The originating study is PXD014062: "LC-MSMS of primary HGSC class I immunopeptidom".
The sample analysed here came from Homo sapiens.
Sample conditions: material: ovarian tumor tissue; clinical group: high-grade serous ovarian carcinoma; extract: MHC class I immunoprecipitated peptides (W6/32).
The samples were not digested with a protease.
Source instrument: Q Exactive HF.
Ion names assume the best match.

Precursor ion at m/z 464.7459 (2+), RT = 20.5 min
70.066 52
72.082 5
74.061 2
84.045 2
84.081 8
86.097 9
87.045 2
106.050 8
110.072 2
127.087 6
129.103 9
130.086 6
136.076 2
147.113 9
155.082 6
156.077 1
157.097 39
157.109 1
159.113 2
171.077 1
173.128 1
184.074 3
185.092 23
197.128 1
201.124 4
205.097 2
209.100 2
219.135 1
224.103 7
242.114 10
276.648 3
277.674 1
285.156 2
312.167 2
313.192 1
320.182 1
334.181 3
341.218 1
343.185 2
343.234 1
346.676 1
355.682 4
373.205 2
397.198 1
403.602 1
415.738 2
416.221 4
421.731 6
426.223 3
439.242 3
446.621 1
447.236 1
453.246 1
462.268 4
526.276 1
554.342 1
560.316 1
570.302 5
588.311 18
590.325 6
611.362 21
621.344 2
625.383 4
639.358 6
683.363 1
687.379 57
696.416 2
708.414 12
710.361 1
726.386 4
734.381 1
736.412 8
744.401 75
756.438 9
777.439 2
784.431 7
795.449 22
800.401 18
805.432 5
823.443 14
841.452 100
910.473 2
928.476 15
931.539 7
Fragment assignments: {"841.452": "y(8)", "744.401": "y(7)", "687.379": "y(6)", "70.066": "Imm-P", "157.097": "a(2)", "185.092": "b(2)", "795.449": "a(8)", "823.443": "b(8)", "242.114": "b(3)", "86.097": "Imm-L/I", "106.050": "y(1)", "224.103": "b(3)-H2O", "590.325": "y(5)", "155.082": "internal PG", "127.087": "internal PG-CO", "805.432": "b(8)-H2O", "201.124": "y(2)-H2O", "355.682": "b(7)(2+)", "726.386": "y(7)-H2O", "462.268": "y(4)", "439.242": "internal GPQR", "312.167": "b(6)(2+)", "84.045": "Imm-Q-NH3", "346.676": "b(7)-H2O(2+)", "219.135": "y(2)", "710.361": "b(7)"}
Possible peptides: {"SPGPQRSLS": "99%"}
Modified residues: none
Elemental formula: C38H65N13O14
Calculated mass: 927.4774 Da
Bonds covered: 8 of 8
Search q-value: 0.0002
Measured neutral mass: 927.477 Da